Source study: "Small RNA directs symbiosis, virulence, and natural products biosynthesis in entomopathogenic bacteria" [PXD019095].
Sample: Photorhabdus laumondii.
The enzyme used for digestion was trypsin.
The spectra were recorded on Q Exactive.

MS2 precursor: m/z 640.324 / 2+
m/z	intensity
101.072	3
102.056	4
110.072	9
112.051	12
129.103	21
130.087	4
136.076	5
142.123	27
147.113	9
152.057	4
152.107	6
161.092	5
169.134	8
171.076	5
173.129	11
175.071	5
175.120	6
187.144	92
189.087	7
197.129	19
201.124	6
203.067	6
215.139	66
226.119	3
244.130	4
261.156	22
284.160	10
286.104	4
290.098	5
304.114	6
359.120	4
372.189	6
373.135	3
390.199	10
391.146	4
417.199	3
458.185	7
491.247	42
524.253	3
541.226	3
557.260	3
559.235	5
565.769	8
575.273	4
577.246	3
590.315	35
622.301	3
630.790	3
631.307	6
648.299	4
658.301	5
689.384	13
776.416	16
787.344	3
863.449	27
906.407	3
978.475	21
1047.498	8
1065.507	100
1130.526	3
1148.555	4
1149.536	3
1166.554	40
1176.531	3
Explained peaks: y1 +K at 147.113 | y2 +N at 261.156 | y3 +E at 390.199 | y4 +T at 491.247 | y5 +V at 590.315 | y6 +V at 689.384 | y7 +S at 776.416 | y8 +S at 863.449 | y9 +D at 978.475 | y10 +S at 1065.507 | y11 +T at 1166.554 | b2 +IT at 215.139 | b4 +SD at 417.199 | y1-H2O at 129.103 | y1-NH3 at 130.087 | y2-NH3 at 244.130 | y3-H2O at 372.189 | y10-H2O at 1047.498 | y10-H2O²⁺ at 524.253 | y11-NH3 at 1149.536 | y11-NH3²⁺ at 575.273 | b2-H2O at 197.129 | b3-H2O at 284.160 | a2 at 187.144 | int. TS-CO at 161.092 | int. TS-H2O at 171.076 | int. VT-CO at 173.129 | int. SS at 175.071 | int. TS at 189.087 | int. VT at 201.124 | int. SD at 203.067 | int. TSD-H2O at 286.104 | int. SDS at 290.098 | int. TSD at 304.114 | int. TSDS at 391.146 | immonium E at 102.056
Likeliest peptide: ITSDSSVVTENK
Match confidence: very high, 99%
Alternative assignments: none
Bonds covered: 11 of 11; Order not fixed by the main ion series: none